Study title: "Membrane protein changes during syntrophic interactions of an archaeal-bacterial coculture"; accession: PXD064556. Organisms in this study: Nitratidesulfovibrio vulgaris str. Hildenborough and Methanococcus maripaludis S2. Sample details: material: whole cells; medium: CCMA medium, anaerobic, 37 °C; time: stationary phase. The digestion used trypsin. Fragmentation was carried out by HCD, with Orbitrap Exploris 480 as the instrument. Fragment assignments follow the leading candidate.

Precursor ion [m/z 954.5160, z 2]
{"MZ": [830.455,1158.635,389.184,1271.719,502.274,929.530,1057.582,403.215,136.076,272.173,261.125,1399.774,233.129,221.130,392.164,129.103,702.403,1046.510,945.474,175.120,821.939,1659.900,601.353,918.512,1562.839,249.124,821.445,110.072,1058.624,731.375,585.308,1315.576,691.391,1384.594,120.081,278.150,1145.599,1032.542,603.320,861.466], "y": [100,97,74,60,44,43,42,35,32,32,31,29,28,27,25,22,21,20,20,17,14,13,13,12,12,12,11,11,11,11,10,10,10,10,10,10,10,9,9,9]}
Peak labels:
y1+: 175.120
y2+: 272.173
y3+: 403.215
y4+: 502.274
y5+: 601.353
y6+: 702.403
y7+: 830.455
y8+: 929.530
y9+: 1057.582
y10+: 1158.635
y11+: 1271.719
y12+: 1399.774
y13+: 1562.839
y14+: 1659.900
b2+: 249.124
y12-H2O++: 691.391
y14-H2O++: 821.445
y14-NH3++: 821.939
a2+: 221.130
internal PY-CO: 233.129
internal PY: 261.125
internal PYQ: 389.184
internal PYQLT: 603.320
internal PYQLTQ: 731.375
imm F: 120.081
imm Y: 136.076
Ranked matches:
- TFPYQLTQVQTVVMPR (firm, 99%)
Error: +10.4 ppm; From protein: Lipoprotein, putative (DVU_1648, Q72BI8); Protein positions: 130-145; Species: Nitratidesulfovibrio vulgaris; Measured neutral mass: 1907.017 Da; Stretches of unproven order: T1-F2